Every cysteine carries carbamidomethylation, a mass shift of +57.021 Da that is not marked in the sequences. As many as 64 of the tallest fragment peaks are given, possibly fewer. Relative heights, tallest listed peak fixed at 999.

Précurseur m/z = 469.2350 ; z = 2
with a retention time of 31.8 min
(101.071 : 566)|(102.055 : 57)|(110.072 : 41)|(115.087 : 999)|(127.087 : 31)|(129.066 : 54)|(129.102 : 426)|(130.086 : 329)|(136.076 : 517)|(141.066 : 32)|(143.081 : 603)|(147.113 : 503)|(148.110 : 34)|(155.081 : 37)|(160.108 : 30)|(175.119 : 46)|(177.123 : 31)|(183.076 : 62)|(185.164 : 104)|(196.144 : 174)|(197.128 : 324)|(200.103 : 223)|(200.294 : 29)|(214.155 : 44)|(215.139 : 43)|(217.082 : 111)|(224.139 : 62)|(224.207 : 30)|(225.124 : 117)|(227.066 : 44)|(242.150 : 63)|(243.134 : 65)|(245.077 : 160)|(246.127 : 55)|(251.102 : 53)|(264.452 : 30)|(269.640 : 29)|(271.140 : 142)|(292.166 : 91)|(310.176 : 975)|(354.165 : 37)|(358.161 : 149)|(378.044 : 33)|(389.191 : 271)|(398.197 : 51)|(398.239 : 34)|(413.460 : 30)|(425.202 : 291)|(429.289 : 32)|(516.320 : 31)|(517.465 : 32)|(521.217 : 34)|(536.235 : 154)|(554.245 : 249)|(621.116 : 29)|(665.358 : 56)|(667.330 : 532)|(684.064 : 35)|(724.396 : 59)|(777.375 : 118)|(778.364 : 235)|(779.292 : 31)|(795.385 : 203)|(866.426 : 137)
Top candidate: AAQLEDYK
ID confidence: 0.99
Modifications: none
Formula: C41H64N10O15
Precursor mass error: +0.2 ppm
Share of listed intensity explained: 83%
Backbone bonds with an ion: 7 of 7
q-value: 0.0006
From protein: BMA-SNAP-1, isoform f (Bma-snap-1, A0A1P6BWA9)
Precursor neutral mass: 936.455 Da
Termini: one end was not made by the enzyme
Order taken from the database: none
Interpreted peaks:
m/z 101.07: imm. Q
m/z 102.06: imm. E
m/z 115.09: a2
m/z 129.10: y1-H2O
m/z 130.09: y1-NH3
m/z 136.08: imm. Y
m/z 143.08: b2
m/z 147.11: y1
m/z 200.10: int AQ
m/z 214.16: int QL-CO
m/z 215.14: int LE-CO
m/z 217.08: int ED-CO
m/z 225.12: int LE-H2O
m/z 227.07: int ED-H2O
m/z 242.15: int QL
m/z 243.13: int LE
m/z 245.08: int ED
m/z 271.14: b3
m/z 292.17: y2-H2O
m/z 310.18: y2
m/z 358.16: int LED
m/z 389.19: y6-H2O^2
m/z 398.20: y6^2
m/z 425.20: y3
m/z 536.24: y4-H2O
m/z 554.25: y4
m/z 667.33: y5
m/z 777.38: y6-H2O
m/z 778.36: y6-NH3
m/z 795.39: y6
m/z 866.43: y7

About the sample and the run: The specimen is from Brugia malayi. The sample: material: whole worms; time: adult female; treatment: PNGase F deglycosylation in 18O water; extract: total tryptic peptides (no enrichment). The sample was digested using trypsin. Note that the data were acquired on Q Exactive with HCD fragmentation.